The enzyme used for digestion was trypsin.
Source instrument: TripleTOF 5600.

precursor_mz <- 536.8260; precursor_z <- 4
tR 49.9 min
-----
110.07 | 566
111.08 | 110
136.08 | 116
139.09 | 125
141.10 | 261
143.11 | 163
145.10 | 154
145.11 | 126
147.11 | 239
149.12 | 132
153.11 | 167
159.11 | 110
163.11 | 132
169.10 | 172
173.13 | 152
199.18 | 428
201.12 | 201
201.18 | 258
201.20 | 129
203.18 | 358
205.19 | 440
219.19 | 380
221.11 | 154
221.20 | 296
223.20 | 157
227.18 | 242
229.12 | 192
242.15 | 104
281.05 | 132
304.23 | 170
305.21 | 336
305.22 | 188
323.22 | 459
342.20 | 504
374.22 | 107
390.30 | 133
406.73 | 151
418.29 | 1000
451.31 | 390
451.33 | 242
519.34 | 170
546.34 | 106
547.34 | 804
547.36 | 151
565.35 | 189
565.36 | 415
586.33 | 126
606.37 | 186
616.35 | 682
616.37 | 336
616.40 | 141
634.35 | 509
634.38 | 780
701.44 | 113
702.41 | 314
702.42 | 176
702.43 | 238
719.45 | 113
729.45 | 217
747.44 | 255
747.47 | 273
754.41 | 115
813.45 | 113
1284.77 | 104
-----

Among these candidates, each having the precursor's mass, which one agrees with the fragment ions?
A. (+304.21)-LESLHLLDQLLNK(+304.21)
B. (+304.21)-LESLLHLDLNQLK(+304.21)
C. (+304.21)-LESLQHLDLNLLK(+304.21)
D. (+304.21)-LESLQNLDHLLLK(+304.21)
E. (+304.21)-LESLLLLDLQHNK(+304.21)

E, namely (+304.21)-LESLLLLDLQHNK(+304.21).

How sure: 99%
Identified fragments:
| m/z | ion |
|---|---|
| 110.07 | imm(H) |
| 305.22 | tag ion |
| 342.20 | int(LLD) |
| 390.30 | a1 |
| 418.29 | b1 |
| 451.33 | y1 |
| 519.34 | a2 |
| 547.34 | b2 |
| 565.36 | y2 |
| 606.37 | a3 |
| 616.37 | b3-18 |
| 634.38 | b3 |
| 702.42 | y3 |
| 729.45 | b4-18 |
| 747.44 | y10-17^2 |
| 747.47 | b4 |
| 813.45 | y4-17 |
| 1284.77 | y8 |